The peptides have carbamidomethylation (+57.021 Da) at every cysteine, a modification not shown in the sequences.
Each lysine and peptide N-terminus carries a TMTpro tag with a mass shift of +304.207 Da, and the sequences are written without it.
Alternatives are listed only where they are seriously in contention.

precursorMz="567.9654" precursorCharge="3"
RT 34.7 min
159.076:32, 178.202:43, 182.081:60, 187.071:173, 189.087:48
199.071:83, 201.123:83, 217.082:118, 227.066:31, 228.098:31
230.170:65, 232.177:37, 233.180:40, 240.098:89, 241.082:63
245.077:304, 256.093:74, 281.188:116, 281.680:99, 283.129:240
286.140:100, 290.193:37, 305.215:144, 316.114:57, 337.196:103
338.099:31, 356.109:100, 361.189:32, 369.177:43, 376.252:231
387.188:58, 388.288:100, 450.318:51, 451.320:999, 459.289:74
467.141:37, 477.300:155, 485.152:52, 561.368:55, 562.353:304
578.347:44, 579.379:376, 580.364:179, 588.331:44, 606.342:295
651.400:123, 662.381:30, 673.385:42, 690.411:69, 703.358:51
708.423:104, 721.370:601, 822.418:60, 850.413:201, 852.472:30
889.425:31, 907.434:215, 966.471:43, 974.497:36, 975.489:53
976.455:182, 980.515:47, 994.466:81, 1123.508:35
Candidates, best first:
#1 ATEEDGSEQK: 0.80
#2 ATEDEGSEQK: 0.20
Measured neutral mass: 1700.874 Da
Identified fragments (first sequence):
* 451.320 = y(1)
* 579.379 = y(2)
* 290.193 = y(2)^2
* 708.423 = y(3)
* 852.472 = y(5)
* 376.252 = b(1)
* 477.300 = b(2)
* 606.342 = b(3)
* 850.413 = b(5)
* 907.434 = b(6)
* 994.466 = b(7)
* 1123.508 = b(8)
* 561.368 = y(2)-18
* 562.353 = y(2)-17
* 281.680 = y(2)-17^2
* 690.411 = y(3)-18
* 459.289 = b(2)-18
* 588.331 = b(3)-18
* 889.425 = b(6)-18
* 976.455 = b(7)-18
* 578.347 = a(3)
* 822.418 = a(5)
* 966.471 = a(7)
* 189.087 = SE-28 internal
* 199.071 = SE-18 internal
* 217.082 = SE internal
* 227.066 = ED-18 internal
* 245.077 = ED internal
* 305.215 = whole tag

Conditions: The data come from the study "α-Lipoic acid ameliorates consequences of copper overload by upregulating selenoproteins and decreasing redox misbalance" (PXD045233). Sample from Mus musculus. Experimental condition: strain: 3T3-L1; material: preadipocytes; method: TMTpro labelling, no fractionation. The protease here was trypsin. Fragmentation = HCD.